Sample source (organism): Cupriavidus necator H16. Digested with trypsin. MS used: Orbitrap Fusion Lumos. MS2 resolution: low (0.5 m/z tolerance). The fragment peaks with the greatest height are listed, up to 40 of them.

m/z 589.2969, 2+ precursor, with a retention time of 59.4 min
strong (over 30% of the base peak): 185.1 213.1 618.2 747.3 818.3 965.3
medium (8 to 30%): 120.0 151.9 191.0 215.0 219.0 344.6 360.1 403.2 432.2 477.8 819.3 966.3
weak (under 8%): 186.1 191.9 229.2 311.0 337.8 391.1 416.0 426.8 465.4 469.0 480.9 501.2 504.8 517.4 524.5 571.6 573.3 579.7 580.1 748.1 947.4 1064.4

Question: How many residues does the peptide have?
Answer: The peptide has 10 residues.

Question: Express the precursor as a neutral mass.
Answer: A neutral mass of 1176.579 Da follows from (m/z − 1.00728) × 2.

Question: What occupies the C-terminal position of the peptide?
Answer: That is arginine (R).

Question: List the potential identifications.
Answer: IVFAEGEQER
Confidence in the match: 0.99

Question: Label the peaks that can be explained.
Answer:
- 965.3: y(8)+
- 185.1: a(2)+
- 747.3: y(6)+
- 213.1: b(2)+
- 818.3: y(7)+
- 618.2: y(5)+
- 966.3: y(8)+ isotope
- 120.0: imm(F)
- 360.1: b(3)+
- 819.3: y(7)+ isotope
- 403.2: a(4)+
- 432.2: y(3)+
- 947.4: y(8)-H2O+
- 748.1: y(6)+ isotope
- 1064.4: y(9)+

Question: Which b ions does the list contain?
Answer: b2 and b3.

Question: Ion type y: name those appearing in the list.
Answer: y3, y5, y6, y7, y8 and y9.